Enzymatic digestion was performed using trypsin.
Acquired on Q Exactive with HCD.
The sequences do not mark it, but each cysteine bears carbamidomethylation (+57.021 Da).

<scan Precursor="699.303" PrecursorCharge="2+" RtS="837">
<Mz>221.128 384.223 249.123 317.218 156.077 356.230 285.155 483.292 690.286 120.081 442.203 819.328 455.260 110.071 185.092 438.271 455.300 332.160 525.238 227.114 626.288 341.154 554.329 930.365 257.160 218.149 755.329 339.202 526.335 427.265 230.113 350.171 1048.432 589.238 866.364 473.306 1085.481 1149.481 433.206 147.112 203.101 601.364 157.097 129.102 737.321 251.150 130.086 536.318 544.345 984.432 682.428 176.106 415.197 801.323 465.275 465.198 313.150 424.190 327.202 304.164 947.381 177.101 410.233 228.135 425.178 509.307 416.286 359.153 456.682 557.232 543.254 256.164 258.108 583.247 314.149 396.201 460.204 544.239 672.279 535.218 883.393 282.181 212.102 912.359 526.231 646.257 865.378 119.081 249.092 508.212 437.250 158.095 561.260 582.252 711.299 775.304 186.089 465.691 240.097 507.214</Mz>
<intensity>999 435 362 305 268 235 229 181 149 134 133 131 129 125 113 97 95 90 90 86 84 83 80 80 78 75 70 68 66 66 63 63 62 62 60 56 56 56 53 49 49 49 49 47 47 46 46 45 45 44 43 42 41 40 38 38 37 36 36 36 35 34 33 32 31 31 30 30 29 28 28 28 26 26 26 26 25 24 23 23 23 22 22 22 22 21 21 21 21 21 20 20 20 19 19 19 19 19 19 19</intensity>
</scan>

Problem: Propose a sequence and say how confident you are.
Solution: TFTTQETM[+15.9949]TNAH (prob. 0.99)

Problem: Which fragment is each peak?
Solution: y1+ = 156.077 | y2+ = 227.114 | y3+ = 341.154 | y4+ = 442.203 | y5+ = 589.238 | y6+ = 690.286 | y7+ = 819.328 | y8+ = 947.381 | y9+ = 1048.432 | y10+ = 1149.481 | b2+ = 249.123 | b3+ = 350.171 | y4-H2O+ = 424.190 | y4-NH3+ = 425.178 | y5-CH4SO+ = 525.238 | y6-CH4SO+ = 626.288 | y6-H2O+ = 672.279 | y7-CH4SO+ = 755.329 | y7-H2O+ = 801.323 | y8-CH4SO+ = 883.393 | y8-NH3+ = 930.365 | y9-CH4SO+ = 984.432 | y10-CH4SO+ = 1085.481 | b3-H2O+ = 332.160 | b4-H2O+ = 433.206 | b5-H2O+ = 561.260 | a2+ = 221.128 | int(TT-H2O) = 185.092 | int(TT) = 203.101 | int(TQ-H2O) = 212.102 | int(TQ) = 230.113 | int(QE-H2O) = 240.097 | int(QE) = 258.108 | int(TQE) = 359.153 | int(TTQE) = 460.204 | imm H = 110.071 | imm F = 120.081

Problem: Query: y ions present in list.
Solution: y1, y2, y3, y4, y5, y6, y7, y8, y9 and y10.

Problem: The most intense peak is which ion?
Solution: The ion a2+ gives the peak at m/z 221.128; it corresponds to the first 2 residues (TF), charge 1+, minus CO.

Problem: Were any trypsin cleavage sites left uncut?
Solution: No missed sites.